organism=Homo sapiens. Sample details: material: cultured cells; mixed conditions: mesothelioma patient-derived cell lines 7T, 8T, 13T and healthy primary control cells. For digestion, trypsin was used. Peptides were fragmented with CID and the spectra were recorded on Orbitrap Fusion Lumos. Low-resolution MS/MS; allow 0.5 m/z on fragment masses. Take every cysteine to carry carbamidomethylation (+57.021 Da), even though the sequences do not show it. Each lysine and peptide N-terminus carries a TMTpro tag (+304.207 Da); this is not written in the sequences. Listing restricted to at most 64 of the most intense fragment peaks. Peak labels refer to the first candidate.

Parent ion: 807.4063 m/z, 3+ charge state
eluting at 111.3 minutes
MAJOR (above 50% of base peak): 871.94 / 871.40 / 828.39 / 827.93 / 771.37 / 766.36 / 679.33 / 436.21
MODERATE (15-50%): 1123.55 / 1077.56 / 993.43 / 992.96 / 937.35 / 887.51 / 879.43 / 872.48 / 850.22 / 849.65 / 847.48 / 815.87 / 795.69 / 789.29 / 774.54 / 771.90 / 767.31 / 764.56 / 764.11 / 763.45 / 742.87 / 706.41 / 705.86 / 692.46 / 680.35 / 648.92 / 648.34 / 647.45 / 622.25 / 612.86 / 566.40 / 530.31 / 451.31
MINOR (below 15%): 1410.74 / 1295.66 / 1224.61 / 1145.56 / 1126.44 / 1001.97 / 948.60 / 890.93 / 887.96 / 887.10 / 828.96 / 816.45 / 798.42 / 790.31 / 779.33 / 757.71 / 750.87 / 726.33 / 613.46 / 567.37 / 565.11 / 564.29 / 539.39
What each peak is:
y4	436.21
y6	622.25
y7	679.33
y8	766.36
y9	879.43
y17^2	887.51
b4	647.45
b6	847.48
b7	948.60
b8	1077.56
b9	1224.61
b10	1295.66
b10^2	648.34
b11	1410.74
b11^2	705.86
b12^2	771.37
b13^2	827.93
b14^2	871.40
b17^2	992.96
b20^2	1123.55
b15-18^2	890.93
y7 isotope	680.35
y8 isotope	767.31
Best match: AGTLSITEFADMLSGN[Deamidated]AGGFR (confidence 0.90)
Monoisotopic mass: 2419.2014 Da
Mass error: -1.8 ppm
Cleavages seen: 13 of 20
Organism: Homo sapiens
Order not fixed by the main ion series: A1-L4, S5-I6, N16-A17, G18-F20